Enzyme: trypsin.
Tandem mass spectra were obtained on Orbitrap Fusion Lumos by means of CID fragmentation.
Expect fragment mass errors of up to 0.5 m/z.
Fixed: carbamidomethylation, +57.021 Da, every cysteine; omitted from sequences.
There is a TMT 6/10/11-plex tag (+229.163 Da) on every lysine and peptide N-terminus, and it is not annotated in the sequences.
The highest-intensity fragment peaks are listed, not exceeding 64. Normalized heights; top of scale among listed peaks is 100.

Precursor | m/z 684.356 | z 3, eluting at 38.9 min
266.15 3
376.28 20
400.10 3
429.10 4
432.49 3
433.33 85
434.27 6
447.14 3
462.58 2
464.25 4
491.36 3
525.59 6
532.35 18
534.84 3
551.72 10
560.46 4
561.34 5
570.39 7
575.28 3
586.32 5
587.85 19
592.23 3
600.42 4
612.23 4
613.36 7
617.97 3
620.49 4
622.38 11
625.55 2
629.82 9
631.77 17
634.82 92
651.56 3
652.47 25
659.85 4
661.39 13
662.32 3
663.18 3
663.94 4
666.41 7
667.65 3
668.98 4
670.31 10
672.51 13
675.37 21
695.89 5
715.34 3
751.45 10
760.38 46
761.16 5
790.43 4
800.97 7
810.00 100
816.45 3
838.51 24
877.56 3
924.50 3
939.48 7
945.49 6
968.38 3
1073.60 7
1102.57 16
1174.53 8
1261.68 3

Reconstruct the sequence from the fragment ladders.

The precursor's neutral mass is 2050.046 Da, given m/z 684.356 and charge 3+.

y series (read from the C-terminus; start 19.018, water plus a proton):
y1 376.28: +357.26 = K(+229.16)
y2 433.33: +57.05 = G
y3 532.35: +99.02 = V
y4 661.39: +129.04 = E
y5 790.43: +129.04 = E
y6 877.56: +87.13 = S
Difference between MH+ and the last y ion: 1173.49 = an unresolved gap

b fragments, read from the N-terminus, starting with one proton (1.007):
b ion 600.42: +599.41 = an unresolved gap
b ion 715.34: +114.92 = D
b ion 816.45: +101.11 = T
b ion 945.49: +129.04 = E
b ion 1073.60: +128.11 = Q
b ion 1174.53: +100.93 = T
b ion 1261.68: +87.15 = S

Result: {599.41}DTEQTSEEVGK, incomplete where a mass is shown.

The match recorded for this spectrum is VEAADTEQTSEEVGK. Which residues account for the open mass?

Gap 599.41 -> [TMT6plex]-VEAA (599.348)
The peptide's calculated mass is 2050.047 Da.

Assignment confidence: 99%
Labelled peaks: 376.28 (y1) | 433.33 (y2) | 434.27 (y2+i) | 464.25 (b7-H2O(2+)) | 532.35 (y3) | 587.85 (b9(2+)) | 600.42 (b4) | 622.38 (b10-H2O(2+)) | 631.77 (b10(2+)) | 661.39 (y4) | 662.32 (y4+i) | 668.98 (y10(2+)) | 695.89 (b11(2+)) | 715.34 (b5) | 751.45 (b12-H2O(2+)) | 760.38 (b12(2+)) | 790.43 (y5) | 810.00 (b13(2+)) | 816.45 (b6) | 838.51 (b14(2+)) | 877.56 (y6) | 945.49 (b7) | 1073.60 (b8) | 1174.53 (b9) | 1261.68 (b10)